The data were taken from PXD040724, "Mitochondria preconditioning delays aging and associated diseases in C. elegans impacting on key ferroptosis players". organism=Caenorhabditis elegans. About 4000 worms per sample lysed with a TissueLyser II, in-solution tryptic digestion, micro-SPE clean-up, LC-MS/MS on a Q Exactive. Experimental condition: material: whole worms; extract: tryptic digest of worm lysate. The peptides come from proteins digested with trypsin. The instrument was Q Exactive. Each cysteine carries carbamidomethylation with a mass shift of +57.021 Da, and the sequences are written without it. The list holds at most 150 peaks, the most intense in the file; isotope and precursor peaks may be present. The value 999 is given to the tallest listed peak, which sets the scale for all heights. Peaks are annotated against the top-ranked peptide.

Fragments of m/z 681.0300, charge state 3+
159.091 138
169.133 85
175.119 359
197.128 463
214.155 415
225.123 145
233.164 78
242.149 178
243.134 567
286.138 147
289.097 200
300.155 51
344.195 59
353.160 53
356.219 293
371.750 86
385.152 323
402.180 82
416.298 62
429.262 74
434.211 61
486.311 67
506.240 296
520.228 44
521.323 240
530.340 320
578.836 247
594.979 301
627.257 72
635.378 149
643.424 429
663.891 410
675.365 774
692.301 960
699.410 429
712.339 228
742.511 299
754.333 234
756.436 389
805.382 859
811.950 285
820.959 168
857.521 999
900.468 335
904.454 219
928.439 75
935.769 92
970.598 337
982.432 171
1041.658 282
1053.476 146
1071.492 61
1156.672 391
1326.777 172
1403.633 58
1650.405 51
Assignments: 175.119: y1; 416.298: y3; 530.340: y4; 643.424: y5; 371.750: y6++; 857.521: y7; 429.262: y7++; 970.598: y8; 521.323: y9++; 1156.672: y10; 578.836: y10++; 635.378: y11++; 1326.777: y12; 663.891: y12++; 699.410: y13++; 756.436: y14++; 900.468: y16++; 242.149: b2; 402.180: b3; 1071.492: b10; 811.950: y15-NH3++; 225.123: b2-NH3; 385.152: b3-NH3; 627.257: b5-NH3; 754.333: b7-H2O; 982.432: b9-H2O; 1053.476: b10-H2O; 214.155: a2; 675.365: precursor-NH3+++; 286.138: internal GLD; 289.097: internal CQ; 300.155: internal LDA
ID: QLCQNAGLDALDVLNKLR [very high]
Chemical formula: C86H149N27O28S
Monoisotopic mass: 2040.0786 Da
Precursor mass error: -5.1 ppm
Share of listed intensity explained: 60%
Cleavages seen: 15 of 17
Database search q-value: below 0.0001
Neutral mass: 2040.068 Da
Residues whose order the peaks leave open: Q1-L2, K16-L17